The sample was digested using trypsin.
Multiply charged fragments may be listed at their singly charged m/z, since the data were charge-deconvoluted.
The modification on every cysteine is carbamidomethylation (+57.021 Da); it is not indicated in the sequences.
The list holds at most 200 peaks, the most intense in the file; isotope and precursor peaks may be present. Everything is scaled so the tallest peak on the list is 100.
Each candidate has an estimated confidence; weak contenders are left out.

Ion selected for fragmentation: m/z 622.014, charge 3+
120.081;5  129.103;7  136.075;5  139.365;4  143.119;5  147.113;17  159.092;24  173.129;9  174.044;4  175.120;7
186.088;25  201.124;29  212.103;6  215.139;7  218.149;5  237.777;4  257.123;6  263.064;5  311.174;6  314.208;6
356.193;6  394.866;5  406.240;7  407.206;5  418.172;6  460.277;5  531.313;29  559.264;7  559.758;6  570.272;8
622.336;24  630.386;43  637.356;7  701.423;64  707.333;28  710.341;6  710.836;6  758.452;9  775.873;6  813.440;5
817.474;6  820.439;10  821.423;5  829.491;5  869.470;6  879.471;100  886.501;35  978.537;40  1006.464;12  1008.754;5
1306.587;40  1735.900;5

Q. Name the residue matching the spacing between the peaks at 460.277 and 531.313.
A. Delta = 71.036; match: alanine (A) (residue mass 71.037).

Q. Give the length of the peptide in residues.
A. 20 residues long.

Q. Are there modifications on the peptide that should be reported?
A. Yes, this peptide has deamidation on Q17.

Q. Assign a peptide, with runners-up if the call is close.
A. SLLVHSAGGGVGQAVAQ[Deamidated]LAK
P(correct): 95%

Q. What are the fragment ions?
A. y1-H2O at 129.103, y1 at 147.113, a2 at 173.129, int GQ at 186.088, b2 at 201.124, y2 at 218.149, int GQA at 257.123, b3 at 314.208, int VGQA at 356.193, y4 at 460.277, y5 at 531.313, y6 at 630.386, y7 at 701.423, y9-NH3 at 869.470, b10 at 879.471, y9 at 886.501, b11 at 978.537

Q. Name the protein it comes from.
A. Synaptic vesicle membrane protein VAT-1 homolog-like isoform X1 (LOC118265748, A0A9R0EHE4, Spodoptera frugiperda), residues 189 to 208; the same sequence is also encoded elsewhere (other genes: 2).

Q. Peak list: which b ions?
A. b2, b3, b10 and b11.